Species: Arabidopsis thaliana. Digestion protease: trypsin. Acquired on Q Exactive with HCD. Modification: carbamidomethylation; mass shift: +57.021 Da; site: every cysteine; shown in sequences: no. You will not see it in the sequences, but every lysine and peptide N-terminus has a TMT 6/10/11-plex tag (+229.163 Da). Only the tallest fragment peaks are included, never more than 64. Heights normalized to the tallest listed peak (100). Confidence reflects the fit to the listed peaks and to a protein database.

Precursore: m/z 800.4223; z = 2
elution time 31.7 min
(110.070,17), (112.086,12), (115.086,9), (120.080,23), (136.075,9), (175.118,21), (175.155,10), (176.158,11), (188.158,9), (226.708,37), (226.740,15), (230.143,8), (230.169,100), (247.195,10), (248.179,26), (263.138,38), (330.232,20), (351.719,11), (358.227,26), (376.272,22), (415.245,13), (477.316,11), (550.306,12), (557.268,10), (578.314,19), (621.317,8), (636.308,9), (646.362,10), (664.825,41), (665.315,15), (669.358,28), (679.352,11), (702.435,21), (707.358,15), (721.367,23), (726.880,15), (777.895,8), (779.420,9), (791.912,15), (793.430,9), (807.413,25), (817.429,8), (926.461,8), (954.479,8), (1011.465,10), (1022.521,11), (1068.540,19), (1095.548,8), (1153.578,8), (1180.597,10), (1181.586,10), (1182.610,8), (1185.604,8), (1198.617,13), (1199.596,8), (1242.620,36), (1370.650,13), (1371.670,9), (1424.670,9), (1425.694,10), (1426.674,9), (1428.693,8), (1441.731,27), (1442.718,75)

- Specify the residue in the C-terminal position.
  F = phenylalanine.

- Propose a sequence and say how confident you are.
  QGYTQFGGLRPF (0.99)

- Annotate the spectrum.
  * 112.086 = Imm-R-NH3
* 120.080 = Imm-F
* 136.075 = Imm-Y
* 230.169 = cleaved tag
* 263.138 = y_2
* 330.232 = a_1
* 358.227 = b_1
* 415.245 = b_2
* 550.306 = a_3
* 578.314 = b_3
* 646.362 = y_6
* 669.358 = b_10++
* 679.352 = b_4
* 779.420 = a_5
* 791.912 = p-NH3++
* 793.430 = y_7
* 807.413 = b_5
* 954.479 = b_6
* 1022.521 = y_9
* 1068.540 = b_8
* 1181.586 = b_9
* 1185.604 = y_10
* 1242.620 = y_11

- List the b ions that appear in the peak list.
  b1, b2, b3, b4, b5, b6, b8, b9 and b10.

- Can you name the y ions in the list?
  y2, y6, y7, y9, y10 and y11.